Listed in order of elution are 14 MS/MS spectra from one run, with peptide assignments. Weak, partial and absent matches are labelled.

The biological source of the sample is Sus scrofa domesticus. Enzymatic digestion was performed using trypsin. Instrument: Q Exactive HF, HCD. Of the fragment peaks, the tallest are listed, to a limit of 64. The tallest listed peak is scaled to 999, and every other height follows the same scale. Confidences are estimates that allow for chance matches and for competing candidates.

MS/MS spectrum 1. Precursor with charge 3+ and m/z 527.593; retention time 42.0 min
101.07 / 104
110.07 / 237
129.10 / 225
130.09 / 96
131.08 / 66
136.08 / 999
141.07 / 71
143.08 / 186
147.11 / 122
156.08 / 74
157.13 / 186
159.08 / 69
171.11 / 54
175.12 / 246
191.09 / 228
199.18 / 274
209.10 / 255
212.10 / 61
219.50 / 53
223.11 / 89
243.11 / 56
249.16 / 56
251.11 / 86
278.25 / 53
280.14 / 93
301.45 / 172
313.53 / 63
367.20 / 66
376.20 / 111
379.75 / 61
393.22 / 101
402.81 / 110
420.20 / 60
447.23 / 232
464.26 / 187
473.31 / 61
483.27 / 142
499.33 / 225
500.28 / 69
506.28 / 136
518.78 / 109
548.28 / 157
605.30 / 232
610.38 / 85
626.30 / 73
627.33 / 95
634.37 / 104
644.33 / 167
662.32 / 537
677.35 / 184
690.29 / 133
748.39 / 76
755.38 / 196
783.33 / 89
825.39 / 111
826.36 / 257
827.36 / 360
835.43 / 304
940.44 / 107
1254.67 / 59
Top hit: AIAHAYQYGGTANSR with an M+1 precursor
Certainty: firm
Stretches of unproven order: A1-H4, N13-S14
Labelled peaks:
m/z 136.08: immonium Y
m/z 662.32: y7
m/z 175.12: y1
m/z 110.07: immonium H
m/z 605.30: y6
m/z 447.23: y4
m/z 755.38: b7
m/z 464.26: b5
m/z 157.13: a2
m/z 548.28: y5
m/z 825.39: y8
m/z 376.20: y3
m/z 101.07: immonium Q
m/z 393.22: b4
m/z 627.33: b6
m/z 280.14: int. AHA

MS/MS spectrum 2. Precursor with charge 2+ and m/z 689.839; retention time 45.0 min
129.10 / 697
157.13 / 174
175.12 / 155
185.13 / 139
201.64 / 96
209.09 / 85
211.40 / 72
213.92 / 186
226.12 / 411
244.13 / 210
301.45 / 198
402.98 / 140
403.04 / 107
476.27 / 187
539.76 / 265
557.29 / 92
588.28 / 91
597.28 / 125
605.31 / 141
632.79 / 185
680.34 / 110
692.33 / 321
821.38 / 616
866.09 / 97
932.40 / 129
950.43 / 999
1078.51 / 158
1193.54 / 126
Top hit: LADKEESEVAMR with an M+1 precursor
Certainty: firm
Stretches of unproven order: V9-M11
Labelled peaks:
m/z 950.43: y8
m/z 821.38: y7
m/z 692.33: y6
m/z 539.76: y9++
m/z 244.13: int. DK
m/z 476.27: y4
m/z 632.79: y11++
m/z 157.13: a2
m/z 1078.51: y9
m/z 175.12: y1
m/z 605.31: y5
m/z 185.13: b2
m/z 932.40: y8-H2O
m/z 1193.54: y10
m/z 597.28: y10++
m/z 680.34: precursor-H2O++
m/z 557.29: b5
m/z 588.28: y5-NH3

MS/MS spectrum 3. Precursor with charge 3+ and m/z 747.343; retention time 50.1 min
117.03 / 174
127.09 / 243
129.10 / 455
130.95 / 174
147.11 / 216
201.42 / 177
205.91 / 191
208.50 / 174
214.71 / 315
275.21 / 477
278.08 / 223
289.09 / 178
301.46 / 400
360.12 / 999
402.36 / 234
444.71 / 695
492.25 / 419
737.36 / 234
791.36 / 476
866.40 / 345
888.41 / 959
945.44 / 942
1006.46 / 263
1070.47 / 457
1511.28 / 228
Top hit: RGPP(ox)GAQGEM(ox)GPQGPP(ox)GEP(ox)GFR
Certainty: speculative
Labelled peaks:
m/z 888.41: y8
m/z 945.44: y9
m/z 444.71: y8++
m/z 791.36: y7
m/z 1070.47: b11
m/z 492.25: y4
m/z 866.40: b9
m/z 1006.46: b11-CH4SO
m/z 737.36: b8

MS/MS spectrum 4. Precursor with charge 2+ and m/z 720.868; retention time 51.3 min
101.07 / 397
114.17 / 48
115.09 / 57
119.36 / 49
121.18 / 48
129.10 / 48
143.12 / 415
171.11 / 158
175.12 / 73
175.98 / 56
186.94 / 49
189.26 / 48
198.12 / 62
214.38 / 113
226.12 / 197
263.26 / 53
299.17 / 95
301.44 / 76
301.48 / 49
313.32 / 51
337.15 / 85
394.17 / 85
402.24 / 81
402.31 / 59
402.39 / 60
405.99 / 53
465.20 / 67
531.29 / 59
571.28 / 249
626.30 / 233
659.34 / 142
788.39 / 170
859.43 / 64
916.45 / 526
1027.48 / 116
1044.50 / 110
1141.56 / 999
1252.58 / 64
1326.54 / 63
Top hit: GIQPQGAEQEVQR with an M+1 precursor
Certainty: firm
Stretches of unproven order: G1-I2, V11-Q12
Labelled peaks:
m/z 1141.56: y10
m/z 916.45: y8
m/z 143.12: a2
m/z 101.07: immonium Q
m/z 571.28: y10++
m/z 626.30: y11-H2O++
m/z 226.12: int. QP
m/z 788.39: y6
m/z 171.11: b2
m/z 659.34: y5
m/z 1027.48: y9-NH3
m/z 1044.50: y9
m/z 299.17: b3
m/z 402.24: y3
m/z 175.12: y1
m/z 1252.58: y11-NH3
m/z 859.43: y7
m/z 198.12: int. QP-CO
m/z 531.29: y4

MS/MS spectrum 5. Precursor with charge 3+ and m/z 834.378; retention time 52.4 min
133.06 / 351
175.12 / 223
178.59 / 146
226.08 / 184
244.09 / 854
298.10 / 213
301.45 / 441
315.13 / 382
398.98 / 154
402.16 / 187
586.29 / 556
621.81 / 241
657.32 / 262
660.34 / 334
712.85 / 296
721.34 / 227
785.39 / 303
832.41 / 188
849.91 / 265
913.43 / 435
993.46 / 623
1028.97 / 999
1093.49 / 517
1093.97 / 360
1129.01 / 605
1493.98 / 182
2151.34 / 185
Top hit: DQAEAC(cam)QQQQAAPVEADAREER with an M+1 precursor
Certainty: firm
Stretches of unproven order: D1-Q2, P13-D17, A18-E21
Labelled peaks:
m/z 1028.97: y18++
m/z 244.09: b2
m/z 993.46: y17++
m/z 1129.01: y20++
m/z 586.29: y10++
m/z 1093.49: y19++
m/z 913.43: y16++
m/z 315.13: b3
m/z 660.34: y5
m/z 785.39: y14++
m/z 712.85: y13-NH3++
m/z 657.32: y12++
m/z 621.81: y11++
m/z 721.34: y13++
m/z 175.12: y1
m/z 298.10: b3-NH3
m/z 226.08: b2-H2O

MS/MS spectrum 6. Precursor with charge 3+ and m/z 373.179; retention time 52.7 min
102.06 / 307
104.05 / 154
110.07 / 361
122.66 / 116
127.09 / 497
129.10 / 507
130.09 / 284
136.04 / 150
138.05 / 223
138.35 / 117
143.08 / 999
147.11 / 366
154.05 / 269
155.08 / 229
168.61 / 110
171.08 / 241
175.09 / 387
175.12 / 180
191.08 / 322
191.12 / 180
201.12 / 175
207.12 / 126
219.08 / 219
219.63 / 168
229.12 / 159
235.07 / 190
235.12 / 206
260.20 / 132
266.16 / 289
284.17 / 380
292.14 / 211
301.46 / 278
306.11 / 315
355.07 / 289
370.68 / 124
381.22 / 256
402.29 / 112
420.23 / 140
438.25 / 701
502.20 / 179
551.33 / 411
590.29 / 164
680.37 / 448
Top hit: SM(ox)AMELGPHK with an M+1 precursor
Certainty: fair
Close rivals: SMAM(ox)ELGPHK with an M+1 precursor (speculative)
Labelled peaks under the best match:
m/z 438.25: y4
m/z 129.10: y1-H2O
m/z 680.37: y6
m/z 551.33: y5
m/z 284.17: y2
m/z 147.11: y1
m/z 110.07: immonium H
m/z 306.11: b3
m/z 102.06: immonium E
m/z 266.16: y2-H2O
m/z 130.09: y1-NH3
m/z 381.22: y3
m/z 171.08: b2-CH4SO
m/z 292.14: int. GPH
m/z 235.07: b2
m/z 191.12: y3++
m/z 502.20: b5-CH4SO
m/z 219.63: y4++
m/z 104.05: immonium M
m/z 420.23: y4-H2O

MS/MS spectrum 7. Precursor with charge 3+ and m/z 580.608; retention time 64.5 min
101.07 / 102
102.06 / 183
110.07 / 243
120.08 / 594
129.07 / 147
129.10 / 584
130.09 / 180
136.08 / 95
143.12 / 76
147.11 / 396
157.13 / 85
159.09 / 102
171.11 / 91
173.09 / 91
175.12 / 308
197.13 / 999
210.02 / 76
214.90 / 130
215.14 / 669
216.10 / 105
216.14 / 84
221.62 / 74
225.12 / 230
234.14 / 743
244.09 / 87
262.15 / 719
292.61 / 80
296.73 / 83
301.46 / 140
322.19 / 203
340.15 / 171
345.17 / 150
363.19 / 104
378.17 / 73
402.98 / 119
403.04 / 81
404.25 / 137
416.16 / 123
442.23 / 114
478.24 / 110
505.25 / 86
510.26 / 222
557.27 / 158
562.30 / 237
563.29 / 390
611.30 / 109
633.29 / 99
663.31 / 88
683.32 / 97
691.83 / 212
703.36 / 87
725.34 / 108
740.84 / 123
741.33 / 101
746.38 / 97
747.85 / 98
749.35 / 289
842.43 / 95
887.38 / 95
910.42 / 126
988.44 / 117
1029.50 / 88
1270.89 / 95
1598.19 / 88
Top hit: EIN(deam)GIRDESNTFESK
Certainty: good
Stretches of unproven order: E1-I2, I5-S9
Labelled peaks:
m/z 234.14: y2
m/z 215.14: a2
m/z 120.08: immonium F
m/z 129.10: y1-H2O
m/z 147.11: y1
m/z 749.35: y13++
m/z 225.12: b2-H2O
m/z 510.26: y4
m/z 691.83: y12++
m/z 102.06: a1
m/z 130.09: y1-NH3
m/z 340.15: b3-H2O
m/z 345.17: y3-H2O
m/z 910.42: b8-H2O
m/z 740.84: y13-NH3++
m/z 611.30: y5
m/z 725.34: y6
m/z 216.10: int. NT
m/z 363.19: y3
m/z 683.32: y12-NH3++
m/z 171.11: int. GI
m/z 173.09: y3-H2O++
m/z 663.31: y11++
m/z 216.14: y2-H2O
m/z 143.12: int. GI-CO
m/z 378.17: int. TFE

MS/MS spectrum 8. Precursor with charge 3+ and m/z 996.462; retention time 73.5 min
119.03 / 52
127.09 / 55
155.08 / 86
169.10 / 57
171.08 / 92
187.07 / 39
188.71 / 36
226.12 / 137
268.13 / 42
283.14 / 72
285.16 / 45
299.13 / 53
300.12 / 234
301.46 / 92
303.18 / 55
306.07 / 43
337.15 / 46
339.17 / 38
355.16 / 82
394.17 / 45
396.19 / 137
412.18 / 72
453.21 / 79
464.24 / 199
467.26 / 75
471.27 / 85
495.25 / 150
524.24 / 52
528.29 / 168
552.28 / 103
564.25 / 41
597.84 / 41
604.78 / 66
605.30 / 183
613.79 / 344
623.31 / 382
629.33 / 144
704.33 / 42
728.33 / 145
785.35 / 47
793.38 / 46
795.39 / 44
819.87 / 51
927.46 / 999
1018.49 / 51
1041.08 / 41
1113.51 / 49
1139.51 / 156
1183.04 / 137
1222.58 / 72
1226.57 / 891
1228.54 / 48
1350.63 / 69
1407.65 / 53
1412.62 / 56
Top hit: GPP(ox)GAVGAP(ox)GPQGFQGPAGEP(ox)GEP(ox)GQTGPAGAR
Certainty: fair
Close rivals: GP(ox)PGAVGAP(ox)GPQGFQGPAGEP(ox)GEP(ox)GQTGPAGAR (speculative)
Labelled peaks under the best match:
m/z 927.46: y10
m/z 1226.57: y13
m/z 623.31: b8
m/z 613.79: y13++
m/z 300.12: int. GEP(ox)
m/z 464.24: y10++
m/z 605.30: b8-H2O
m/z 528.29: y6
m/z 495.25: b6
m/z 629.33: y7
m/z 1183.04: y25++
m/z 396.19: b5
m/z 226.12: int. PQ
m/z 552.28: b7
m/z 171.08: int. P(ox)G
m/z 155.08: b2
m/z 471.27: y5
m/z 355.16: int. PAGE
m/z 453.21: int. P(ox)GPQG
m/z 467.26: a6
m/z 1222.58: b14
m/z 283.14: int. GPQ
m/z 1350.63: b15
m/z 604.78: y13-H2O++
m/z 169.10: int. PA
m/z 1412.62: y15
m/z 127.09: a2
m/z 303.18: y3
m/z 1407.65: b16
m/z 299.13: int. P(ox)GQ
m/z 1018.49: b12
m/z 1113.51: y12
m/z 793.38: b10
m/z 285.16: int. GAVG
m/z 268.13: b3
m/z 187.07: int. GE
m/z 339.17: int. PP(ox)GA

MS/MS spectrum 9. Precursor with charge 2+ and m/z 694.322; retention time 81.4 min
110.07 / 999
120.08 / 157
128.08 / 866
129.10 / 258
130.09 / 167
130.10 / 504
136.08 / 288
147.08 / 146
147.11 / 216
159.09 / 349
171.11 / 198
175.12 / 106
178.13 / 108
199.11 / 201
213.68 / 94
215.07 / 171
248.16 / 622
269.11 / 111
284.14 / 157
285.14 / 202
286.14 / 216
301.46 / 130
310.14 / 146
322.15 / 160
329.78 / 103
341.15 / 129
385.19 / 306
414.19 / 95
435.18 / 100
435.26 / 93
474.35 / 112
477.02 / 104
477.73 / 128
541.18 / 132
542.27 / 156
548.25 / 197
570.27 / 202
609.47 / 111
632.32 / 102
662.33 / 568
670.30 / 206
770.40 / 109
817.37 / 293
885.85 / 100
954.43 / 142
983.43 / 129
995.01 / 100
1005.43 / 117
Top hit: LGDFHFSGYDTK with an M+1 precursor
Certainty: firm
Stretches of unproven order: L1-G2, S7-D10
Labelled peaks:
m/z 110.07: immonium H
m/z 248.16: y2
m/z 817.37: y7
m/z 136.08: immonium Y
m/z 129.10: y1-H2O
m/z 147.11: y1
m/z 286.14: b3
m/z 670.30: y6
m/z 570.27: b5
m/z 171.11: b2
m/z 130.09: y1-NH3
m/z 120.08: immonium F
m/z 954.43: y8
m/z 477.73: y8++

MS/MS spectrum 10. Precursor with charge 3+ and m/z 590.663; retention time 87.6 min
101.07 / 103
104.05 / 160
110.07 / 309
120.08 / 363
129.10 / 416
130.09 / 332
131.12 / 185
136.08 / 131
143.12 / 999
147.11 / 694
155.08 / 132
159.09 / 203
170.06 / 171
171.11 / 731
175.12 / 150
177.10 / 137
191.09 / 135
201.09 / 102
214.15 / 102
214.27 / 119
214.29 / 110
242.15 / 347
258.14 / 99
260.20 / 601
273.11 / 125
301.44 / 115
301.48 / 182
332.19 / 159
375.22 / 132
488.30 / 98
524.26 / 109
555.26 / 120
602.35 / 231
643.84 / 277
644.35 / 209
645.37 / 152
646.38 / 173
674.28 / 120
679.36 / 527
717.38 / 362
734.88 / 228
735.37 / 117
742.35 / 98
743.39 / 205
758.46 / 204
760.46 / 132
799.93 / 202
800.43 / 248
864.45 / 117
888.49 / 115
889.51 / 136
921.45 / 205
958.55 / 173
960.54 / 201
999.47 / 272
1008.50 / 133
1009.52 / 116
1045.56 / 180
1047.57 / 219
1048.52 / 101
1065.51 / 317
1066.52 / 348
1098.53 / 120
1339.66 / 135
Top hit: AVLQAGSSRPWQEVLK with an M+1 precursor
Certainty: good
Stretches of unproven order: A1-V2, G6-Q12, E13-V14
Labelled peaks:
m/z 143.12: a2
m/z 171.11: b2
m/z 147.11: y1
m/z 260.20: y2
m/z 679.36: y12++
m/z 129.10: y1-H2O
m/z 130.09: y1-NH3
m/z 643.84: y11++
m/z 800.43: y14++ M+1
m/z 734.88: y13-NH3++
m/z 743.39: y13++
m/z 159.09: immonium W
m/z 799.93: y14++
m/z 101.07: immonium Q
m/z 488.30: y4

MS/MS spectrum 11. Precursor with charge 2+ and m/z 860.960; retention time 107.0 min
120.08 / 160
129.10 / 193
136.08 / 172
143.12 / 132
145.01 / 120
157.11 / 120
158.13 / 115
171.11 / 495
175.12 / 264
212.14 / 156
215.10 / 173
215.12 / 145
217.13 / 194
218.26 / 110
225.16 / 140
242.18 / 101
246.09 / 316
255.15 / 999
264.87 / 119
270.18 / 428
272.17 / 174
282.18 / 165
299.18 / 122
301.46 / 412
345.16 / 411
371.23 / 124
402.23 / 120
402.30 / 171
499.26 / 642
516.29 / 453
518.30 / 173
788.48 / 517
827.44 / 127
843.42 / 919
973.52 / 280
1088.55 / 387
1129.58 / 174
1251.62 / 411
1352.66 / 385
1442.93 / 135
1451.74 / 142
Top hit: VAVVTYN(deam)NEVITEIR
Certainty: good
Stretches of unproven order: V1-A2, N8-I11, T12-I14
Labelled peaks:
m/z 171.11: b2
m/z 270.18: b3
m/z 1251.62: y10
m/z 1088.55: y9
m/z 1352.66: y11
m/z 973.52: y8
m/z 175.12: y1
m/z 518.30: y4
m/z 136.08: immonium Y
m/z 1451.74: y12
m/z 143.12: a2
m/z 371.23: int. AVVT
m/z 157.11: y1-H2O
m/z 242.18: a3

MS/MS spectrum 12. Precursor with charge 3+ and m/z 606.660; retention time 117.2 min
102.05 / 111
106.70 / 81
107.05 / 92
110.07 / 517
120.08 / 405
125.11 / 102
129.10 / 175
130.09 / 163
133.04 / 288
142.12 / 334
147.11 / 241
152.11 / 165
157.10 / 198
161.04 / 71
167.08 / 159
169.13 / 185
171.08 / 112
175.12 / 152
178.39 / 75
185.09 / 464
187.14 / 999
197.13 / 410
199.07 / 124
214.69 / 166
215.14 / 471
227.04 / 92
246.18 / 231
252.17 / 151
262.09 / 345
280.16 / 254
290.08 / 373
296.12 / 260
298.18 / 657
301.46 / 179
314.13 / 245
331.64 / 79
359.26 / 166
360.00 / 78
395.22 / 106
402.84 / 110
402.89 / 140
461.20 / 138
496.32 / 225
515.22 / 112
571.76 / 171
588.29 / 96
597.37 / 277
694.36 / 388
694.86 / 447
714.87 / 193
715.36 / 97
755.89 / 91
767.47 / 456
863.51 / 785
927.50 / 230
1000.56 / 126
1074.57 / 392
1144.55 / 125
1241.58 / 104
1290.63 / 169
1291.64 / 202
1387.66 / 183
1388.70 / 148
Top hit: LTTLPSEFC(cam)GLTHLVK with an M+2 precursor
Certainty: firm
Stretches of unproven order: L1-T2, T3-L4, S6-E7, G10-L11
Labelled peaks:
m/z 187.14: a2
m/z 298.18: b3-H2O
m/z 110.07: immonium H
m/z 215.14: b2
m/z 185.09: int. PS
m/z 767.47: y7
m/z 694.86: y12++ M+1
m/z 197.13: b2-H2O
m/z 120.08: immonium F
m/z 1074.57: y9
m/z 694.36: y12++
m/z 133.04: immonium C(cam)
m/z 597.37: y5
m/z 296.12: int. PSE-H2O
m/z 314.13: int. PSE
m/z 147.11: y1
m/z 246.18: y2
m/z 927.50: y8
m/z 496.32: y4
m/z 157.10: int. PS-CO
m/z 129.10: y1-H2O
m/z 1290.63: y11
m/z 359.26: y3
m/z 130.09: y1-NH3
m/z 167.08: int. PS-H2O
m/z 461.20: int. PSEF
m/z 102.05: immonium E

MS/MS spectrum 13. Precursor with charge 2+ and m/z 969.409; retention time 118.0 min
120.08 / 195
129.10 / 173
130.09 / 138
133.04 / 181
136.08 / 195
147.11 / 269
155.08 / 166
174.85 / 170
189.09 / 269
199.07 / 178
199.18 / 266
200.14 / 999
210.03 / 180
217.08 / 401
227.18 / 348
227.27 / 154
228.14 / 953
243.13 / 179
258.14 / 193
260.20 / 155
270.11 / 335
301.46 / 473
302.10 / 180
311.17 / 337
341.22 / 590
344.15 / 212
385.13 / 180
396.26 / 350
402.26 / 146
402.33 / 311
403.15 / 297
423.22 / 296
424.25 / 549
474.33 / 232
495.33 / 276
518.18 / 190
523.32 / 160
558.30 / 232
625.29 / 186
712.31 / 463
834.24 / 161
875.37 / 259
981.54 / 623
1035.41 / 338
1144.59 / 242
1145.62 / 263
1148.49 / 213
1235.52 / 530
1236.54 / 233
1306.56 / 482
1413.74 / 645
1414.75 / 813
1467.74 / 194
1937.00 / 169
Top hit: DTADDLASLC(cam)YSSDFEK with an M+1 precursor
Certainty: firm
Stretches of unproven order: D1-T2, A3-D4, S13-D14, F15-E16
Labelled peaks:
m/z 1235.52: y10
m/z 1306.56: y11
m/z 712.31: y6
m/z 217.08: b2
m/z 1035.41: y8
m/z 270.11: b3-H2O
m/z 403.15: b4
m/z 423.22: y3
m/z 189.09: a2
m/z 147.11: y1
m/z 875.37: y7
m/z 1148.49: y9
m/z 344.15: int. DDL
m/z 120.08: immonium F
m/z 136.08: immonium Y
m/z 258.14: y2-H2O
m/z 518.18: b5
m/z 625.29: y5
m/z 133.04: immonium C(cam)
m/z 302.10: int. ADD
m/z 385.13: b4-H2O
m/z 199.07: b2-H2O
m/z 129.10: y1-H2O
m/z 130.09: y1-NH3

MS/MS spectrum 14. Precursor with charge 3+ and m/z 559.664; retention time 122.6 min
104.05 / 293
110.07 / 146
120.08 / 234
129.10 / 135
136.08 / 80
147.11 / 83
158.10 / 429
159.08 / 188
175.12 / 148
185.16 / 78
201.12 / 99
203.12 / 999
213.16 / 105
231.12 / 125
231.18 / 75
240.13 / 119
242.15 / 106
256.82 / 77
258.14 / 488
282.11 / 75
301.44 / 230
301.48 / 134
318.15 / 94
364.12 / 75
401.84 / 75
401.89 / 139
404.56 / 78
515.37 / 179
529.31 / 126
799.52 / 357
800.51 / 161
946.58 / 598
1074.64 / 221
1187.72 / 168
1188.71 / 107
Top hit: MVSAVLQFGNIVLKR with an M+2 precursor
Certainty: firm
Stretches of unproven order: M1-V2, A4-V5, G9-I11, V12-K14
Labelled peaks:
m/z 203.12: a2
m/z 946.58: y8
m/z 258.14: int. VSA
m/z 799.52: y7
m/z 104.05: immonium M
m/z 120.08: immonium F
m/z 1074.64: y9
m/z 159.08: int. SA
m/z 515.37: y4
m/z 1187.72: y10
m/z 175.12: y1
m/z 529.31: y9-NH3++
m/z 231.12: b2
m/z 240.13: int. VSA-H2O
m/z 242.15: int. LQ
m/z 213.16: int. VL
m/z 318.15: b3
m/z 185.16: int. VL-CO